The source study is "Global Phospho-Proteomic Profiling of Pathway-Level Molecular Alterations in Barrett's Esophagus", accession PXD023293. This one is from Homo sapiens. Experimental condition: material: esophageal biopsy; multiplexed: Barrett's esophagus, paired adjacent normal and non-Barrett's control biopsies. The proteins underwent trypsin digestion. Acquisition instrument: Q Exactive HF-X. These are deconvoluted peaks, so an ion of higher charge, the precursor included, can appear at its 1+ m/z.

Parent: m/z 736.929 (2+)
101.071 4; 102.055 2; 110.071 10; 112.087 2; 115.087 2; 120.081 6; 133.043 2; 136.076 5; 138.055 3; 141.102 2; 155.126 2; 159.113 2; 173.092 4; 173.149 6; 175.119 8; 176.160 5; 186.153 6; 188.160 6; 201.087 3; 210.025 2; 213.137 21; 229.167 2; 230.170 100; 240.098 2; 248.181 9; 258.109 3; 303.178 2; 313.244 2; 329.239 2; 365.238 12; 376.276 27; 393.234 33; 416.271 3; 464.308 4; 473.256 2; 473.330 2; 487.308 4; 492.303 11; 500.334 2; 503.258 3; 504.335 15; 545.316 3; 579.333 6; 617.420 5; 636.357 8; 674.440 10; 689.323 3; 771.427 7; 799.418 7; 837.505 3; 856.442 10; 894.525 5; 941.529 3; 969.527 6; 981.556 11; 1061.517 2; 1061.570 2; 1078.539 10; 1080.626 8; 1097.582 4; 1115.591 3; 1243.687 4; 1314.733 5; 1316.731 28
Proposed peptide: (+229.16)-YVSGYGLQK(+229.16)
Probability correct: 99%
Close rivals: none close
Intensity explained: 62%
Bond coverage: 8 of 8
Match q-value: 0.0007
Residues the ladder does not order: none
Labelled peaks:
101.071 imm Q
136.076 imm Y
230.170 cleaved tag
365.238 a1
376.276 y1
393.234 b1
464.308 a2
487.308 y2-NH3
492.303 b2
504.335 y2
579.333 b3
617.420 y3
636.357 b4
674.440 y4
771.427 a5
799.418 b5
837.505 y5
856.442 b6
894.525 y6
941.529 a7
969.527 b7
981.556 y7
1080.626 y8
1097.582 b8